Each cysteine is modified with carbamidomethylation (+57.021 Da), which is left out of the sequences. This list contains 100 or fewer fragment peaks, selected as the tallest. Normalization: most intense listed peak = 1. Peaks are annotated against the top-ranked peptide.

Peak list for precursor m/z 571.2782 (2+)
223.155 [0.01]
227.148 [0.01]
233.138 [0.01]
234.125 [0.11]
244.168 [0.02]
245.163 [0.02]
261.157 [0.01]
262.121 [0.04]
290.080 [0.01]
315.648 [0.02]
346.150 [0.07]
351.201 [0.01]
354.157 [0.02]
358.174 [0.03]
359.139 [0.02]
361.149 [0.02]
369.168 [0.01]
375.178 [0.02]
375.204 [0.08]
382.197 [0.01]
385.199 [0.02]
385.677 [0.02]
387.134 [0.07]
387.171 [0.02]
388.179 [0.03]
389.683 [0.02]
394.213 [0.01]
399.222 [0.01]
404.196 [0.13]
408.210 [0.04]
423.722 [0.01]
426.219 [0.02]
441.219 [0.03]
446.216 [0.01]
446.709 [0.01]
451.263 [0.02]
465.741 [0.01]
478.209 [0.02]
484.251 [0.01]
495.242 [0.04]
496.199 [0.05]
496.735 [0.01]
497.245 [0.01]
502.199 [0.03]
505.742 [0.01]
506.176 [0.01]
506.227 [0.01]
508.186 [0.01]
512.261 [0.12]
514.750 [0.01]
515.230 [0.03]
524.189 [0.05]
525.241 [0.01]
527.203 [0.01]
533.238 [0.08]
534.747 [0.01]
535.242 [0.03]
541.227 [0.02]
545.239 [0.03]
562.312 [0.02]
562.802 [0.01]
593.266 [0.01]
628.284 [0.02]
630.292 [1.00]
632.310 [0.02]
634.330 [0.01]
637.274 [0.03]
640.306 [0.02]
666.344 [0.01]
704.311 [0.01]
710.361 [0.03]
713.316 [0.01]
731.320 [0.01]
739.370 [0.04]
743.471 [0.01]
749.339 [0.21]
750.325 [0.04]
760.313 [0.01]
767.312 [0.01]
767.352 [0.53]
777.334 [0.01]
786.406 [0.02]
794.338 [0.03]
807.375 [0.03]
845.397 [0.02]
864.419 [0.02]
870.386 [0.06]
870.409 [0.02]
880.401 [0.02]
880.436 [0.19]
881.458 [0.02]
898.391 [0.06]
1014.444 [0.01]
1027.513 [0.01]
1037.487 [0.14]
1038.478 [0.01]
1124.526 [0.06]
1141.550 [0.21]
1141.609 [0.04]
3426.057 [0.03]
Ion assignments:
ion	m/z
y2+	244.168
y3+	404.196
y4+	533.238
y5+	630.292
y5++	315.648
y6+	767.352
y7+	880.436
y8+	1027.513
b2+	262.121
b3+	375.204
b4+	512.261
b7+	898.391
y3-NH3+	387.171
y4-H2O+	515.230
y6-H2O+	749.339
y6-NH3+	750.325
y6-H2O++	375.178
y8-NH3++	505.742
b3-NH3+	358.174
b4-NH3+	495.242
a2+	234.125
parent+	1141.550
internal-EC	290.080
internal-PEC	387.134
internal-HPEC	524.189
Proposed peptides: {"NFIHPECPK": "65%", "NFLHPECPK": "35%"}

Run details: Source organism: Adineta vaga. Recorded for this sample: material: whole animal soluble protein extract. Protease: trypsin. Instrument = timsTOF Pro.